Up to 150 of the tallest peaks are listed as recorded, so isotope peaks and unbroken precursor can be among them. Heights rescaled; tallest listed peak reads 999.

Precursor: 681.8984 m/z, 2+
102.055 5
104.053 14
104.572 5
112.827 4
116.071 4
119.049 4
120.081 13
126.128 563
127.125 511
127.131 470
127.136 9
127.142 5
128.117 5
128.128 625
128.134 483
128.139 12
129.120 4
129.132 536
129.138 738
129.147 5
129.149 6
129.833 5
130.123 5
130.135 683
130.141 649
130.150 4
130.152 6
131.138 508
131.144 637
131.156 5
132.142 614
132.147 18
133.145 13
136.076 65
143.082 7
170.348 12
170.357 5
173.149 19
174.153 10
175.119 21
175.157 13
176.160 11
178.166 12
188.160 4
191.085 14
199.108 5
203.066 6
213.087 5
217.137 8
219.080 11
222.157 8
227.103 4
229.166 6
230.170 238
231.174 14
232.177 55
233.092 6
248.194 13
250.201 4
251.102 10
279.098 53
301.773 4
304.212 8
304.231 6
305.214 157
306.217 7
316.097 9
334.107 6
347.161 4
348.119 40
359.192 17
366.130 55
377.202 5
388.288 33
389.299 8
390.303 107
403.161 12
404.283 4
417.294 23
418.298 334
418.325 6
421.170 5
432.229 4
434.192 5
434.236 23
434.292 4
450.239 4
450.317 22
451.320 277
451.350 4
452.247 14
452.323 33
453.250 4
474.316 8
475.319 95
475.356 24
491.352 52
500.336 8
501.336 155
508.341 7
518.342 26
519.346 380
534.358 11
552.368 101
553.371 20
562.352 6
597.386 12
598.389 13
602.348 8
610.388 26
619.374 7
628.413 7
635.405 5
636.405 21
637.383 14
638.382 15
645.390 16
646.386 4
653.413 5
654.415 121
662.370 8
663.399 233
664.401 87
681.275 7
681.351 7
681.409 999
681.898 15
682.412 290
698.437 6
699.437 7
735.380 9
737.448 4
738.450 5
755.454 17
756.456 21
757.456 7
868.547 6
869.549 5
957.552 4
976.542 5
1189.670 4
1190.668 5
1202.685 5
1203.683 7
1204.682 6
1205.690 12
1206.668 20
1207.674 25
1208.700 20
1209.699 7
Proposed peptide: (tmtpro)-TAEEVAALVR
Conf.: 50%
Measured neutral mass: 1361.782 Da
Assignments: imm. E (102.055) | reporter (126.128) | reporter (127.125) | reporter (127.131) | reporter (127.136) | reporter (128.128) | reporter (128.134) | reporter (128.139) | reporter (129.132) | reporter (129.138) | reporter (130.135) | reporter (130.141) | reporter (131.138) | reporter (131.144) | reporter (132.142) | reporter (132.147) | reporter (133.145) | y1 (175.119) | cleaved tag (305.214) | cleaved tag iso1 (306.217) | y6 (628.413) | precursor++ (681.898) | b4 (735.380) | y9 (957.552) | b7 (976.542)

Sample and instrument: Sample source (organism): Arabidopsis thaliana. Conditions of this sample: material: seedlings; medium: MS solid medium. Enzyme used for proteolysis: trypsin. Spectra were acquired by HCD fragmentation; the instrument was Q Exactive HF.